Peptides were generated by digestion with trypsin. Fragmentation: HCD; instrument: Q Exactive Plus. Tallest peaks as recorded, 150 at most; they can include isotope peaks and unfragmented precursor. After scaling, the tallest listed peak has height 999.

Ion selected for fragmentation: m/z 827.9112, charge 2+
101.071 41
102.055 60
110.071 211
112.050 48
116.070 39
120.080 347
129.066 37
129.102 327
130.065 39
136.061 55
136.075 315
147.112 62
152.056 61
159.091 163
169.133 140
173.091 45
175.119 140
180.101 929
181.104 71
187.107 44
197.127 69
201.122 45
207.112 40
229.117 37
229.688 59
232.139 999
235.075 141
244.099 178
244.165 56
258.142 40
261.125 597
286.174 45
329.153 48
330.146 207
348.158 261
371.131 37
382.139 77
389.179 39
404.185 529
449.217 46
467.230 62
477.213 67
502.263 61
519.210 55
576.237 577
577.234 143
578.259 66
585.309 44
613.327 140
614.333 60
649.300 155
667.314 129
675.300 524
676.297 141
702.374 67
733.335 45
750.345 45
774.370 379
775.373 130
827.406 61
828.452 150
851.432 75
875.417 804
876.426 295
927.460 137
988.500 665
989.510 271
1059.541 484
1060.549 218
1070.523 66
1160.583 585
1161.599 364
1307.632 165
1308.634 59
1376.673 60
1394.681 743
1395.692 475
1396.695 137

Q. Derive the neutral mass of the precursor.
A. Subtract 1.00728 from the m/z and multiply the result by 2: 1653.808 Da.

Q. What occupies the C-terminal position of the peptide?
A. Residue: arginine (R).

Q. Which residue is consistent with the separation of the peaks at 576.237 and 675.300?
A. Observed 99.063, residue mass 99.068, matched to valine (V).

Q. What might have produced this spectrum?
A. IM[Oxidation]SFTALTVVGDGN[Deamidated]GR
Conf.: 98%

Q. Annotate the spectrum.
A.
mz,ion
232.139,y2
875.417,y9
1394.681,y14
988.500,y10
261.125,b2
1160.583,y12
576.237,y6
404.185,y4
675.300,y7
1059.541,y11
1395.692,y14 isotope
774.370,y8
120.080,imm. F
876.426,y9 isotope
989.510,y10 isotope
348.158,b3
1060.549,y11 isotope
330.146,b3-H2O
1307.632,y13
649.300,b6-H2O
235.075,int(M[Oxidation]S)
175.119,y1
1396.695,y14 2nd isotope
775.373,y8 isotope
667.314,b6
382.139,int(M[Oxidation]SF)
197.127,b2-CH4SO
477.213,b4-H2O
578.259,b5-H2O
1376.673,y14-H2O
1308.634,y13 isotope
519.210,y5
329.153,y3-H2O
173.091,int(TA)
286.174,int(TAL)
201.122,int(TV)